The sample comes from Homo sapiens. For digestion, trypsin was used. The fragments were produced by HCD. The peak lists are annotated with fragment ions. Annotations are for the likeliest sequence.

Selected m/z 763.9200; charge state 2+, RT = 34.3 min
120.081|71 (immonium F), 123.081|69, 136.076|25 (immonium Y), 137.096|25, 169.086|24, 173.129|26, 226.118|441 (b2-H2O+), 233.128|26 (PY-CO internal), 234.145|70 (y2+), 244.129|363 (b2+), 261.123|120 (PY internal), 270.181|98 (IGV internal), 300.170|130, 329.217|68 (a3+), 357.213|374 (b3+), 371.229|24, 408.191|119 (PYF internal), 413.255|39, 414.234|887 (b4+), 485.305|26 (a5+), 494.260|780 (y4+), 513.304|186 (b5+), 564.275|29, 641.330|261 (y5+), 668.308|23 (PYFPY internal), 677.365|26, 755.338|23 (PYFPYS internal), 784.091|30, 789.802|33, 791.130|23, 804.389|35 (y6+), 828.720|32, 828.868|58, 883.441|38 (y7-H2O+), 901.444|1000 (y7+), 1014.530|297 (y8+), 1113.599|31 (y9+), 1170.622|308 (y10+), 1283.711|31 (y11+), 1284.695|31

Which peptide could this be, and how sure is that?
[Carbamyl]-SIIGVIPYFPYSK - confident, 99%

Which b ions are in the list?
b2, b3, b4 and b5.

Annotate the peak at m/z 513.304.
The annotation at m/z 513.304 is b5+, which stands for the first 5 residues (SIIGV), charge 1+.